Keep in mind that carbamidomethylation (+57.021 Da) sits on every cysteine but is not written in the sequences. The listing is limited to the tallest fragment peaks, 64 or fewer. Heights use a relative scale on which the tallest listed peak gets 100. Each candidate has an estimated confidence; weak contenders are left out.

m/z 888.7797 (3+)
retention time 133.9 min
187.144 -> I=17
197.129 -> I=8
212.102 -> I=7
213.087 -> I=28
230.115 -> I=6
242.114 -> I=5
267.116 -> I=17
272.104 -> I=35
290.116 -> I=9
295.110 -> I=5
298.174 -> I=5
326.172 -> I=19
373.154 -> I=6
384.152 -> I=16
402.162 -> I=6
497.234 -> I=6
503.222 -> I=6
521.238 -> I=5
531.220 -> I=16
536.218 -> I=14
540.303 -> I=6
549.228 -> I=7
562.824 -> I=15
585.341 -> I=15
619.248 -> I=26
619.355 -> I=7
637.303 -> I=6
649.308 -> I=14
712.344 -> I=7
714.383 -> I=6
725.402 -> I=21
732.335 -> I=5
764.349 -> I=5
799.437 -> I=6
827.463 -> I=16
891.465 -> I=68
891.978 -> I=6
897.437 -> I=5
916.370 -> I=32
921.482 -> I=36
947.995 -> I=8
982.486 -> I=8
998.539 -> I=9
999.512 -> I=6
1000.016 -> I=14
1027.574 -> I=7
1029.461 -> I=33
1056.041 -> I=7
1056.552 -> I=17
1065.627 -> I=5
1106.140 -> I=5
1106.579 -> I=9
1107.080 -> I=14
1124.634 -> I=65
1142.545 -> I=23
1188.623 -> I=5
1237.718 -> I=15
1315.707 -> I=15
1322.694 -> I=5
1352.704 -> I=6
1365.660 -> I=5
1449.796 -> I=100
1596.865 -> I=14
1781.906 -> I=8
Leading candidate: GTMYTIGDQTFPDLPSIIEFYKK (confidence 99%)
Modifications: none
Elemental formula: C124H186N26O37S
Calculated monoisotopic mass: 2663.3193 Da
Cleavages seen: 11 of 22
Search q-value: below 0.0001
Source protein: Crk-like protein (NEMVEDRAFT_v1g233027, A7SCW1)
Position in protein: 62-84
Species: Nematostella vectensis
Fragment annotation: b(3)-H2O at 272.104, b(3) at 290.116, internal-LPS at 298.174, internal-PDL at 326.172, internal-GDQT at 402.162, b(5)-H2O at 536.218, internal-PSIIE at 540.303, y(9) 2+ at 562.824, y(4) at 585.341, y(5) at 714.383, y(12) 2+ at 725.402, y(6) at 827.463, y(17) 2+ at 999.512, y(17) 2+ isotope at 1000.016, y(8) at 1027.574, y(19) 2+ at 1106.579, y(19) 2+ isotope at 1107.080, y(9) at 1124.634, y(10) at 1237.718, y(12) at 1449.796, y(13) at 1596.865

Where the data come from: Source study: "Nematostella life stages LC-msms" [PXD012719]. Material from Nematostella vectensis was analysed. Cleavage enzyme: trypsin. MS2 spectra: HCD, acquired on Q Exactive.